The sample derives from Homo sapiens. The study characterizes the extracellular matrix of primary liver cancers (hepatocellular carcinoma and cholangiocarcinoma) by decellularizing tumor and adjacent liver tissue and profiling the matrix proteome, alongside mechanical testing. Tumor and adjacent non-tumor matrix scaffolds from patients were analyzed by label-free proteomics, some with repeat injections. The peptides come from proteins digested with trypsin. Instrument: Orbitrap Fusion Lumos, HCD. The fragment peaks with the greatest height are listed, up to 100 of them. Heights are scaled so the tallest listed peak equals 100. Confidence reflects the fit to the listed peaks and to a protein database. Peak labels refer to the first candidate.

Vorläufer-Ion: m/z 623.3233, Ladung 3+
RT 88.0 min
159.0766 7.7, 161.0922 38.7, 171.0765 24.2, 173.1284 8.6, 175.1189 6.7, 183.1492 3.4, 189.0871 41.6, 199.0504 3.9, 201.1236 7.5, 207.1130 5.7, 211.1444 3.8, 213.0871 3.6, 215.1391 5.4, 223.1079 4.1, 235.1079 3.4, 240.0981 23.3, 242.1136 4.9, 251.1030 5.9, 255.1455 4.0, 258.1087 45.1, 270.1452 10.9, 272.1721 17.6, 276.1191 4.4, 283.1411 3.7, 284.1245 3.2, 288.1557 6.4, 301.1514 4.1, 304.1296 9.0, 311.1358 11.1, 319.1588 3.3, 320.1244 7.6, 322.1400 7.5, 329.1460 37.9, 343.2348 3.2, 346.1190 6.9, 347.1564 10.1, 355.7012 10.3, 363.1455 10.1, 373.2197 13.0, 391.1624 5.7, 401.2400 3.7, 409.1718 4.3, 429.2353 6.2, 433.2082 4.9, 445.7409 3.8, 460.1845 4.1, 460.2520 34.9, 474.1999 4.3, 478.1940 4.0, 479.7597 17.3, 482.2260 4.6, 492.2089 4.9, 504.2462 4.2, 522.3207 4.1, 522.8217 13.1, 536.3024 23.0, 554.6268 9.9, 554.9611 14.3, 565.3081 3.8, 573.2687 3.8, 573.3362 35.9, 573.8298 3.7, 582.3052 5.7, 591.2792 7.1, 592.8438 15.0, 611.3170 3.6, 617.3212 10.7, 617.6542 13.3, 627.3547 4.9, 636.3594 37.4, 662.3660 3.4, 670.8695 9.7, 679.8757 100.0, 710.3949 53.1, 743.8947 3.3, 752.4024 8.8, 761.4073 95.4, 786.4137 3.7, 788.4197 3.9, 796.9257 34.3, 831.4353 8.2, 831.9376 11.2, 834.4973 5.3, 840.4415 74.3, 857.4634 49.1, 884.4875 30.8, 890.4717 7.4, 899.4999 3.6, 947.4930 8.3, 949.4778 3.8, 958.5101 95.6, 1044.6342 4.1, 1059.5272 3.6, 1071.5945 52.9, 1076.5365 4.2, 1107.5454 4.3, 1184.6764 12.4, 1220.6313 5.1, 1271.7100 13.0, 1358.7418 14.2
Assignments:
  175.1189 y1
  272.1721 y2
  373.2197 y3
  460.2520 y4
  573.3362 y5
  710.3949 y6
  355.7012 y6++
  857.4634 y7
  429.2353 y7++
  958.5101 y8
  479.7597 y8++
  1071.5945 y9
  536.3024 y9++
  1184.6764 y10
  592.8438 y10++
  1271.7100 y11
  636.3594 y11++
  1358.7418 y12
  679.8757 y12++
  761.4073 y13++
  796.9257 y14++
  840.4415 y15++
  189.0871 b2
  276.1191 b3
  347.1564 b4
  255.1455 y2-NH3
  627.3547 y11-H2O++
  670.8695 y12-H2O++
  752.4024 y13-H2O++
  788.4197 y14-NH3++
  831.4353 y15-H2O++
  171.0765 b2-H2O
  258.1087 b3-H2O
  329.1460 b4-H2O
  492.2089 b5-H2O
  161.0922 a2
  319.1588 a4
  617.3212 parent-H2O+++
  617.6542 parent-NH3+++
  159.0766 internal-SA
  173.1284 internal-SL-CO
  201.1236 internal-SL
  207.1130 internal-AY-CO
  215.1391 internal-LT
  223.1079 internal-YS-CO
  235.1079 internal-AY
  251.1030 internal-YS
  270.1452 internal-SSL-H2O
  288.1557 internal-SSL
  304.1296 internal-SAY-H2O
  322.1400 internal-SAY
  401.2400 internal-SSLL
  409.1718 internal-SAYS
  831.9376 y15-H2O++ M+1
Matches:
1. STSAYSSLLTFHLSTPR (0.99)
Modified residues: none; Calculated mass: 1866.9476 Da; Protein: Inhibin beta E chain (INHBE, P58166); Location: 101-117; Observed mass: 1866.948 Da; Residues whose order the peaks leave open: S1-T2